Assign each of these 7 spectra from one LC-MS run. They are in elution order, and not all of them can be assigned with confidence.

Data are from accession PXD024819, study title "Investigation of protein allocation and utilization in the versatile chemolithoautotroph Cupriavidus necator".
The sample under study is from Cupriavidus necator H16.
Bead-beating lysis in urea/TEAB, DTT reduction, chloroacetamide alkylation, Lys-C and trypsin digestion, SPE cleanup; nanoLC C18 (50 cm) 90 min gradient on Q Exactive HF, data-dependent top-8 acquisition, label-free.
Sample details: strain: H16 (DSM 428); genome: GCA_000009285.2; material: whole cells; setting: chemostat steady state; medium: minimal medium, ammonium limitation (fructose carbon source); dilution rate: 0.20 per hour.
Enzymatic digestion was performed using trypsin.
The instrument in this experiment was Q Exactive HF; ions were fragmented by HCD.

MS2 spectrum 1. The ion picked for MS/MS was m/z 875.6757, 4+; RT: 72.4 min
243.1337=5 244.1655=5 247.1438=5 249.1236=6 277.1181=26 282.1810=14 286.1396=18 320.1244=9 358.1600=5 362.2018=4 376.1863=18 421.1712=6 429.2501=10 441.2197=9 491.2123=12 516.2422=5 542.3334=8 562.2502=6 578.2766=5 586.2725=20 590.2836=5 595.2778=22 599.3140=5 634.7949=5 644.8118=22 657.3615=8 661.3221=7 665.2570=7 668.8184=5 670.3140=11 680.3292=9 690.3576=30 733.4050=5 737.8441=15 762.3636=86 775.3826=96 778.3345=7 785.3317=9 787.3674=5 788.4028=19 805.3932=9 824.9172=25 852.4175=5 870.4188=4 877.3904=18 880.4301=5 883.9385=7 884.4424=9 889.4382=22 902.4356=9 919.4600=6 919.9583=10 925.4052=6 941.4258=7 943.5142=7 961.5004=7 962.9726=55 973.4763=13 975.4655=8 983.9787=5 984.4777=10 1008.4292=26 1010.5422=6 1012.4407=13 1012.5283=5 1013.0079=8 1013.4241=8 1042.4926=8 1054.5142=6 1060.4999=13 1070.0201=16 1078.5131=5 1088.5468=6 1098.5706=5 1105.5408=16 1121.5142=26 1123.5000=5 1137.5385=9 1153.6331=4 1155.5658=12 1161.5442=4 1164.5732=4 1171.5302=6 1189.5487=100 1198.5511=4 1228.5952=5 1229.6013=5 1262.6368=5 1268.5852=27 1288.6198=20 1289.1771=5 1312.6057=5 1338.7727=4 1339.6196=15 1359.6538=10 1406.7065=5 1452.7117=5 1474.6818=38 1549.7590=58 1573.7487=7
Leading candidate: DGFTLRPDASEVADVFEVPLAFLMDPSHHER as its M+2 isotope
Confidence: near certain, 99%
Monoisotopic mass: 3496.6722 Da
What each peak is:
mz,ion
1189.5487,b11
775.3826,y13++
762.3636,y6
1549.7590,y13
962.9726,y16++
1474.6818,b14
690.3576,b6
1268.5852,y10
1008.4292,y8
1121.5142,y9
277.1181,internal-FE
824.9172,y14++
595.2778,b11++
889.4382,y15++
644.8118,b12++
1288.6198,b12
586.2725,b11-H2O++
877.3904,y7
376.1863,internal-VFE
286.1396,internal-VAD
1105.5408,y19++
1070.0201,y18++
737.8441,b14++
1339.6196,y11
282.1810,internal-PLA
973.4763,b9
1060.4999,b10
491.2123,internal-DVFE
670.3140,y11++
429.2501,internal-PLAF
1359.6538,b13
320.1244,b3
441.2197,y3
902.4356,b8
680.3292,b13++
1042.4926,b10-H2O
542.3334,internal-PLAFL
1573.7487,b15
421.1712,b4
1171.5302,b11-H2O
249.1236,internal-FT
634.7949,y10++
1452.7117,y12
880.4301,y15-H2O++
247.1438,internal-VF
578.2766,y4
516.2422,b5-H2O

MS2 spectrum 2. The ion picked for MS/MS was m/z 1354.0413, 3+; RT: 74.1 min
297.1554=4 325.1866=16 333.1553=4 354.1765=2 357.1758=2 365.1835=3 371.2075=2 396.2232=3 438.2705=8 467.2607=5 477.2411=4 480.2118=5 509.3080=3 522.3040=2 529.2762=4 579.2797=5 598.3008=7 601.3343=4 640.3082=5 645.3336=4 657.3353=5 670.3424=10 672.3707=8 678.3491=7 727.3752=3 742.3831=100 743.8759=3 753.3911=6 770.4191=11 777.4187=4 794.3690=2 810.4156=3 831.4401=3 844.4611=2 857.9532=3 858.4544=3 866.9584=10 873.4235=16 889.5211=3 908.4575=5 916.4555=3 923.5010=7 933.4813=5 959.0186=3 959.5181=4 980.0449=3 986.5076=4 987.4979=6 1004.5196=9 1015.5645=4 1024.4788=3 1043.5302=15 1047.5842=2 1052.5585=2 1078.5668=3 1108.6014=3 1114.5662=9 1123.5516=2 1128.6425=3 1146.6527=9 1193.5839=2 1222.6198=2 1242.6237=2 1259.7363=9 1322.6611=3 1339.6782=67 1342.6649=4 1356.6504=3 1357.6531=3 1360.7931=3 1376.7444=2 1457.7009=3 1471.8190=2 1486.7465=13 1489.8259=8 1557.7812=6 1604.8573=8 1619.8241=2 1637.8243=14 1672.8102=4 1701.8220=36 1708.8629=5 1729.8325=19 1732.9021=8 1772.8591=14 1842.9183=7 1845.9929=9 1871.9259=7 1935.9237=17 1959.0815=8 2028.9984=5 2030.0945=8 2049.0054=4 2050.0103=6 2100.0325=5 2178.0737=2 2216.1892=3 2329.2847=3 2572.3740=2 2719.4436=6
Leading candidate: IPTLVLHDGTVLTEN(deam)GAIIAWLGDAFPQAGLMPPAGSSAR as its M+2 isotope
Confidence: very likely, 90%
Monoisotopic mass: 4057.0983 Da
What each peak is:
mz,ion
742.3831,y8
1339.6782,y14
1729.8325,y18
873.4235,y9
1043.5302,y11
1486.7465,y15
866.9584,b17++
670.3424,y14++
1146.6527,b11
1845.9929,b18
1259.7363,b12
1114.5662,y12
1489.8259,b14
1732.9021,b17
1604.8573,b15
1959.0815,b19
923.5010,b18++
598.3008,internal-PQAGLM
1842.9183,y19
1557.7812,y16
2719.4436,b26
467.2607,internal-PQAGL
2028.9984,y20
2100.0325,y21
477.2411,y5
1015.5645,b20++
645.3336,y7
1672.8102,y17
297.1554,internal-PQA
986.5076,y10
2216.1892,b21
858.4544,b17-H2O++ M+1
1360.7931,b13
1128.6425,b11-H2O
1322.6611,y14-NH3
1108.6014,b21++
831.4401,b16++
980.0449,b19++
2329.2847,b22
889.5211,b8
743.8759,y15++
857.9532,b17-H2O++
371.2075,internal-IAW
354.1765,internal-PQAG
1047.5842,b10
1242.6237,y13
357.1758,internal-N(deam)GAI
2572.3740,b25
1471.8190,b14-H2O

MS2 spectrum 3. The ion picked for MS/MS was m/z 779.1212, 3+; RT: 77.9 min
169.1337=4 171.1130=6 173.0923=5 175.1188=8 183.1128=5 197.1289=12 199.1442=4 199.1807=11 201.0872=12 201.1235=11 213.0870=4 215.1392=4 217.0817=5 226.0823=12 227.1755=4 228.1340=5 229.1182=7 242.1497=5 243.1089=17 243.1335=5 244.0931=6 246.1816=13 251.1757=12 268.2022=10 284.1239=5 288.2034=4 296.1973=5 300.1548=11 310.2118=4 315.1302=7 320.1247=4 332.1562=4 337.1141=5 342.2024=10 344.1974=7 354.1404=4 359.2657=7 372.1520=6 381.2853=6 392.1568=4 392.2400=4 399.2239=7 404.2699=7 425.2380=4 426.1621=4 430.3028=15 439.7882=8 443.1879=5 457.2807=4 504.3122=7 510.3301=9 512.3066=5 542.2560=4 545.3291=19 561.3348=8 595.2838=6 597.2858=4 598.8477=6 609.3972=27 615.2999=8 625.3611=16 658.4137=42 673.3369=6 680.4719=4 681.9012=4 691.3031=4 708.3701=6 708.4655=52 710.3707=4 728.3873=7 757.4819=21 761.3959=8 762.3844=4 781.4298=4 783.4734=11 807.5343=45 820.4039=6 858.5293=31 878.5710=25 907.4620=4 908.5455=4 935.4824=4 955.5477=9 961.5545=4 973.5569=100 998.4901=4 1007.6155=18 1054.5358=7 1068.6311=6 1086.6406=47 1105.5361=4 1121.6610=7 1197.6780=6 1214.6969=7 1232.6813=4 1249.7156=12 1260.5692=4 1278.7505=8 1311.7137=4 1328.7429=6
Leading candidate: (+26)-IKIEVVVAENQLDTVLDAIVK
Confidence: likely, 75%
Could also be: none of these (long shot, 25%)
What each peak is:
mz,ion
973.5569,y9
708.4655,b6
1086.6406,y10
807.5343,b7
658.4137,y6
858.5293,y8
609.3972,b5
878.5710,b8
757.4819,y7
545.3291,y5
1007.6155,b9
243.1089,internal-NQ
625.3611,b11++
430.3028,y4
246.1816,y2
201.0872,internal-AE
226.0823,internal-EN-H2O
1249.7156,b11
251.1757,b2-NH3
201.1235,internal-TV
300.1548,internal-VAE
342.2024,internal-IEV
268.2022,b2
510.3301,b4
955.5477,y9-H2O
561.3348,b10++
439.7882,b8++
1214.6969,y11
229.1182,internal-EV
504.3122,b9++
315.1302,internal-AEN
1121.6610,b10
404.2699,b7++
359.2657,y3
399.2239,internal-VVAE
1068.6311,y10-H2O
1328.7429,y12
372.1520,internal-ENQ
381.2853,b3
244.0931,internal-EN
598.8477,y11-H2O++
1197.6780,y11-NH3
171.1130,internal-VA
443.1879,internal-AENQ
243.1335,internal-IE
296.1973,b5-H2O++
217.0817,internal-DT
173.0923,internal-AE-CO
183.1128,internal-TV-H2O
242.1497,internal-QL
1232.6813,b11-NH3
354.1404,internal-ENQ-H2O
781.4298,b14-NH3++
215.1392,internal-IE-CO
1311.7137,y12-NH3
681.9012,b12++
680.4719,a6
199.1442,internal-VV

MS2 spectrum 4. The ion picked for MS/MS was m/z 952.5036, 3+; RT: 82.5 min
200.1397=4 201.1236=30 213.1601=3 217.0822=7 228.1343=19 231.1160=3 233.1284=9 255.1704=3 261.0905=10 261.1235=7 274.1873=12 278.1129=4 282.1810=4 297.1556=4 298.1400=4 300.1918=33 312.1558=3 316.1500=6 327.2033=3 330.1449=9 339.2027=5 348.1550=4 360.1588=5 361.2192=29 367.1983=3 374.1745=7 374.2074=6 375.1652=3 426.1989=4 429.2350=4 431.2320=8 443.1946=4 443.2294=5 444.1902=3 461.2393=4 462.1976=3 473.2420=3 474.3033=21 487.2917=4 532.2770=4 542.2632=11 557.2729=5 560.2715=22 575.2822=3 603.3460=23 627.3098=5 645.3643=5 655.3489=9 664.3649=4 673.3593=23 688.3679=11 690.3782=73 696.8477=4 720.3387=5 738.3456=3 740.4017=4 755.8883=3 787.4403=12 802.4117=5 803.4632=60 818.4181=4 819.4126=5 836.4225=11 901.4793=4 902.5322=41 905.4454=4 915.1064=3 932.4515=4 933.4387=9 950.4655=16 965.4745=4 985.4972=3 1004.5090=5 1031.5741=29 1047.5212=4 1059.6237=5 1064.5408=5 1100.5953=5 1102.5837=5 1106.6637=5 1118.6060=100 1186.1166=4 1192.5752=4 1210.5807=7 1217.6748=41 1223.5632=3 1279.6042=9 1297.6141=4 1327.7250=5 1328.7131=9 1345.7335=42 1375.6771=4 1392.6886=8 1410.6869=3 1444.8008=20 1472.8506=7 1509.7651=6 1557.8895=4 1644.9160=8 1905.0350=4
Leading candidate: SLVMEIYNPYSIVQVSEVLSELSVR as its M+1 isotope
Confidence: near certain, 99%
Monoisotopic mass: 2853.4834 Da
What each peak is:
mz,ion
1118.6060,y10
690.3782,y6
803.4632,y7
1345.7335,y12
1217.6748,y11
902.5322,y8
300.1918,b3
201.1236,b2
1031.5741,y9
361.2192,y3
673.3593,b6
603.3460,y5
560.2715,b5
474.3033,y4
1444.8008,y13
228.1343,internal-VQ
950.4655,b8
274.1873,y2
542.2632,b5-H2O
688.3679,internal-PYSIVQ
836.4225,b7
261.0905,internal-ME
655.3489,b6-H2O
933.4387,b8-NH3
1328.7131,y12-NH3
233.1284,internal-PY-CO
1279.6042,b11-H2O
330.1449,internal-PYS-H2O
1392.6886,b12-H2O
431.2320,b4
1644.9160,y15
374.1745,internal-MEI
217.0822,internal-SE
1210.5807,b10
261.1235,internal-PY
316.1500,internal-VSE
1509.7651,b13
360.1588,internal-VME
1100.5953,y10-H2O
645.3643,a6
1327.7250,y12-H2O
298.1400,internal-VSE-H2O
282.1810,b3-H2O
200.1397,internal-VQ-CO
1047.5212,b9
1297.6141,b11
532.2770,a5
348.1550,internal-PYS
278.1129,internal-YN
1905.0350,y17
818.4181,b7-H2O
932.4515,b8-H2O
1557.8895,y14
664.3649,y12-H2O++
461.2393,internal-PYSI
1192.5752,b10-H2O
429.2350,internal-SEVL
213.1601,internal-LV
375.1652,internal-YNP
462.1976,internal-NPYS
473.2420,internal-LVME
327.2033,internal-VQV
231.1160,internal-VM
1410.6869,b12

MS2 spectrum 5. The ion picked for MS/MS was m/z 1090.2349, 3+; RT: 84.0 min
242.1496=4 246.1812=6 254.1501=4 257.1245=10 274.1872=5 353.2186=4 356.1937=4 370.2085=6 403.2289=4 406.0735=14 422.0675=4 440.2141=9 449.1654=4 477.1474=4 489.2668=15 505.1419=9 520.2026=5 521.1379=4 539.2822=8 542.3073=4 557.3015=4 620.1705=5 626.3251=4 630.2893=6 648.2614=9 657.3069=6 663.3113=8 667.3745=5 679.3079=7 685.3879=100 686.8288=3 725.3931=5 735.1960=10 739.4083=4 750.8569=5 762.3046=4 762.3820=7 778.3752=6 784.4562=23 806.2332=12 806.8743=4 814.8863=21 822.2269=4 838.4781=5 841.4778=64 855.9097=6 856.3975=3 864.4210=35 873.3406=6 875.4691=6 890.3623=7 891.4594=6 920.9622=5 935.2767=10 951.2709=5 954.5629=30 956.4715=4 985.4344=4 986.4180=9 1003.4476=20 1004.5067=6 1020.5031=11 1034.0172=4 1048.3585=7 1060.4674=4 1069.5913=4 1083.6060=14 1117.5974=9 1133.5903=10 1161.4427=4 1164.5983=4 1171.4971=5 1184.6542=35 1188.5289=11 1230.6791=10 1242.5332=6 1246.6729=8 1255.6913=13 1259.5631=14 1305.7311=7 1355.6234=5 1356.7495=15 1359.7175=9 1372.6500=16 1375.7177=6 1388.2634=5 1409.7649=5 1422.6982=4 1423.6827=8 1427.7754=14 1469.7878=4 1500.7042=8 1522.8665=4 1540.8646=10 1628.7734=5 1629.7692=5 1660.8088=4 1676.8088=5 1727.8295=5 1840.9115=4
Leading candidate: FGDEAQNQLGQALQQVLATATELGVPVGGEVK as its M+1 isotope
Confidence: near certain, 99%
Monoisotopic mass: 3266.6783 Da
What each peak is:
mz,ion
685.3879,y7
841.4778,y9
1184.6542,y12
954.5629,y10
784.4562,y8
1003.4476,b9
1372.6500,b13
489.2668,y5
1356.7495,y14
1083.6060,y11
1259.5631,b12
1427.7754,y15
1255.6913,y13
1188.5289,b11
1540.8646,y16
257.1245,internal-QQ
440.2141,internal-PVGGE
986.4180,b9-NH3
648.2614,b6
1500.7042,b14
539.2822,internal-PVGGEV
890.3623,b8
246.1812,y2
1242.5332,b12-NH3
873.3406,b8-NH3
370.2085,internal-LQQ
1629.7692,b15 M+1
1727.8295,b16
1355.6234,b13-NH3
520.2026,b5
1171.4971,b11-NH3
667.3745,y7-H2O
1409.7649,y15-H2O
1628.7734,b15
242.1496,internal-QL
356.1937,internal-NQL
762.3046,b7
985.4344,b9-H2O
1060.4674,b10
542.3073,y11++
1840.9115,b17
254.1501,internal-GVP
353.2186,internal-GVPV
449.1654,b4

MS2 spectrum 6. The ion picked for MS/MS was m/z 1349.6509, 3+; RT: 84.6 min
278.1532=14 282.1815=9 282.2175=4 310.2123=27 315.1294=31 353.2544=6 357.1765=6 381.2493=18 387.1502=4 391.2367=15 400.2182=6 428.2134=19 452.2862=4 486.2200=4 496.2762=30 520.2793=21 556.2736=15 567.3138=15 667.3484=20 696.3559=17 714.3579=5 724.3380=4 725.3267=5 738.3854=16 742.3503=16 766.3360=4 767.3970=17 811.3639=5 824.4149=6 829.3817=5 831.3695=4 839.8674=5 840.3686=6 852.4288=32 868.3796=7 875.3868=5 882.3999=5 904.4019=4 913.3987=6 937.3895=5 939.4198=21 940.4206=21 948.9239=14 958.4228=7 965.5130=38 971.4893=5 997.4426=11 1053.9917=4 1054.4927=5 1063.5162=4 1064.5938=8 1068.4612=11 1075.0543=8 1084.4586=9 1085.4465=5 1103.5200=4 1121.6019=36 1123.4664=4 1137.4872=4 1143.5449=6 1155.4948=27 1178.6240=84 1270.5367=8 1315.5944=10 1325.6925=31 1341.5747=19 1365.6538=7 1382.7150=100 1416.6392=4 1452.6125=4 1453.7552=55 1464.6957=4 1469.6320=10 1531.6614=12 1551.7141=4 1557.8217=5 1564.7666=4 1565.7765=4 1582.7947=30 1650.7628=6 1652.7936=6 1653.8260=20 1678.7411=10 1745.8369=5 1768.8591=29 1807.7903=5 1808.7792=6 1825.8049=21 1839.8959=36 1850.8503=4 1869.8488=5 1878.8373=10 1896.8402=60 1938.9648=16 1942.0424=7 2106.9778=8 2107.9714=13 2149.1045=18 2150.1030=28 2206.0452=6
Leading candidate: ADQIQWSEGKGDTDFFAPIVADAEAGFGGVLNAFELMK as its M+2 isotope
Confidence: near certain, 99%
Monoisotopic mass: 4043.9251 Da
What each peak is:
mz,ion
1382.7150,y13
1178.6240,y11
1896.8402,b17
1453.7552,y14
965.5130,y8
1121.6019,y10
1839.8959,y18
852.4288,y7
1325.6925,y12
315.1294,b3
496.2762,internal-PIVAD
1582.7947,y15
1768.8591,y17
2150.1030,y21 M+1
310.2123,internal-PIV
940.4206,b8-H2O
1825.8049,b16
520.2793,y4
1653.8260,y16
667.3484,y5
428.2134,b4
381.2493,internal-APIV
2149.1045,y21
738.3854,y6
742.3503,b6
1938.9648,y19
391.2367,y3
567.3138,internal-PIVADA
556.2736,b5
278.1532,y2
948.9239,b17++
2107.9714,b19 M+1
1531.6614,b14
997.4426,b18++
1678.7411,b15
1878.8373,b17-H2O
1315.5944,b12
282.1815,internal-API
2106.9778,b19
1075.0543,y21++
958.4228,b8
357.1765,internal-DQI
400.2182,a4
1143.5449,b10
2206.0452,b20
913.3987,b16++
1808.7792,b16-NH3
840.3686,b15++ M+1
829.3817,b7
1054.4927,b19++ M+1
725.3267,b6-NH3
839.8674,b15++
714.3579,a6
1807.7903,b16-H2O
1103.5200,b20++
1565.7765,y15-NH3
387.1502,internal-ADAE
904.4019,b16-H2O++
766.3360,b14++
1416.6392,b13
724.3380,b6-H2O
1053.9917,b19++

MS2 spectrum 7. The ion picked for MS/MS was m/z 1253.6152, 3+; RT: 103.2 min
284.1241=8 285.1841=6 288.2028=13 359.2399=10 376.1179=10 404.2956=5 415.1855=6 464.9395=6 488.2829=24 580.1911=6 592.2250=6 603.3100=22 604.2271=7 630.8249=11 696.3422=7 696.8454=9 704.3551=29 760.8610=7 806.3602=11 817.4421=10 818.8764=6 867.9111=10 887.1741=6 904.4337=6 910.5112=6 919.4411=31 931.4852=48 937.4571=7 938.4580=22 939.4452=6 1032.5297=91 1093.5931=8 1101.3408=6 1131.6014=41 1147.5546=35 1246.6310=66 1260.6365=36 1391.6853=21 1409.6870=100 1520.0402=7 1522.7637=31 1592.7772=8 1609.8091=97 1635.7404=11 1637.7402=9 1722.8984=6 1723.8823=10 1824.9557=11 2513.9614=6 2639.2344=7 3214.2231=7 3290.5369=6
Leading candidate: LITTM(ox)DDILDLMEDVAETISLYDVTNLTDEALR as its M+1 isotope
Confidence: near certain, 99%
Monoisotopic mass: 3756.8213 Da
What each peak is:
mz,ion
1409.6870,y12
1609.8091,y14
1032.5297,b9
1246.6310,y11
931.4852,y8
1131.6014,y10
1260.6365,b11
1147.5546,b10
1522.7637,y13
919.4411,b8
704.3551,y6
488.2829,y4
603.3100,y5
1391.6853,b12
288.2028,y2
1635.7404,b14
806.3602,b7
376.1179,internal-MED
817.4421,y7
359.2399,y3
696.8454,y12-H2O++ M+1
1592.7772,y14-NH3
696.3422,y12-H2O++
1722.8984,y15
415.1855,internal-EDVA